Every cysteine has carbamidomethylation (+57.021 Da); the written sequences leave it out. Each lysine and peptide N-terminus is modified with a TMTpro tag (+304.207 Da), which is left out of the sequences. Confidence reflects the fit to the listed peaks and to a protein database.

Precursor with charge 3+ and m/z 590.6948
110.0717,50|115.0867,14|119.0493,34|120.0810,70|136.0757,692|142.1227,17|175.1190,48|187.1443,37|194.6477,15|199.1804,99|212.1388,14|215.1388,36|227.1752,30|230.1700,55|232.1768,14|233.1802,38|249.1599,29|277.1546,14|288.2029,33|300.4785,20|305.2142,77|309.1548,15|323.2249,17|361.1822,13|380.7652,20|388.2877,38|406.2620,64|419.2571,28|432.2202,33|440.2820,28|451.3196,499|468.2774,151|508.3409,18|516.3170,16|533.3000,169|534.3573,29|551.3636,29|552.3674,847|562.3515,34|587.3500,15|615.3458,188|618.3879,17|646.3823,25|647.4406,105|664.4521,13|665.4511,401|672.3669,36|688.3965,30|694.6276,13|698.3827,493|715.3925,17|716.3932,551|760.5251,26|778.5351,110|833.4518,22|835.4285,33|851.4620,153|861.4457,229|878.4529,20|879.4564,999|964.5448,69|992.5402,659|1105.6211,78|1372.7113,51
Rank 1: YFTYLILTK
Probability correct: 99%
Formula: C75[13C]14H138N12[15N]4O20; Calculated monoisotopic mass: 1769.0624 Da; Explained intensity: 86%; Cleavages seen: 8 of 8; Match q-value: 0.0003; From protein: Complement C3 (C3, A0A9F2KVZ1); Organism: Python bivittatus; Neutral mass: 1769.063 Da; Stretches of unproven order: none
Explained peaks: y1 = 451.32, y2 = 552.37, y3 = 665.45, y4 = 778.54, b1 = 468.28, b2 = 615.35, b3 = 716.39, b4 = 879.46, b5 = 992.54, b6 = 1105.62, y2-H2O = 534.36, y3-H2O = 647.44, y4-H2O = 760.53, y4-H2O 2+ = 380.77, b3-H2O = 698.38, b4-H2O = 861.45, a1 = 440.28, a2 = 587.35, a3 = 688.40, a4 = 851.46, a5 = 964.54, internal-LT-CO = 187.14, internal-LI-CO = 199.18, internal-LT = 215.14, internal-LI = 227.18, internal-YL-CO = 249.16, internal-YL = 277.15, F immonium = 120.08, Y immonium = 136.08, intact tag = 305.21

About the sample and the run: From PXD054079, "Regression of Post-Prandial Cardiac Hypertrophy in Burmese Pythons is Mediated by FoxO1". Taxon: Python bivittatus. The sample: material: heart ventricle tissue; mixed: pooled feeding timepoints (TMT multiplex). Enzymatic digestion was performed using trypsin. Run on Q Exactive HF-X. Note that fragments of known charge are reported as if singly charged.